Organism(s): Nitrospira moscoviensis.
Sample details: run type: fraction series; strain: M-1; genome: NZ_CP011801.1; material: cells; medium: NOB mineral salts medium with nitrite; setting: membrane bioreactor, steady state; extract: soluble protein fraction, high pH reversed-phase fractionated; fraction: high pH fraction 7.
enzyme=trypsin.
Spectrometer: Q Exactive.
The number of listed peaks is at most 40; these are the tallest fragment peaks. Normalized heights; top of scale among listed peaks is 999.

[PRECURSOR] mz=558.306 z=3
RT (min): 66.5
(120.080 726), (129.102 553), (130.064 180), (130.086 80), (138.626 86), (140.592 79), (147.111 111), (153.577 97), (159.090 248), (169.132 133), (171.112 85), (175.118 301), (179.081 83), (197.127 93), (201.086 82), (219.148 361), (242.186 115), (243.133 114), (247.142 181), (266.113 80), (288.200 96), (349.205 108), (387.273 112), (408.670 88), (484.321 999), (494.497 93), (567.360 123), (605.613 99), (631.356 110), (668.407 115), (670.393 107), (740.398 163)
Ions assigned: 484.321 b4 | 175.118 y1 | 159.090 Imm-W | 169.132 b3-H2O++ | 567.360 y5-CH4SO | 242.186 b2 | 668.407 y6-CH4SO | 387.273 y3 | 631.356 y5 | 670.393 b5 | 288.200 y2
Interpretation: LKIEWAEATM[Oxidation]PVLR
Conf.: 0.99
Modifications: oxidation on M10
Chemical formula: C76H125N19O21S
Monoisotopic mass: 1671.9018 Da
Cleavages seen: 7 of 13
Protein: Adenosylhomocysteinase (ahcY, A0A0K2G8F8)
Protein's organism: Nitrospira moscoviensis
Observed mass: 1671.896 Da
Residues the ladder does not order: L1-K2, I3-E4, A6-T9, M10-P11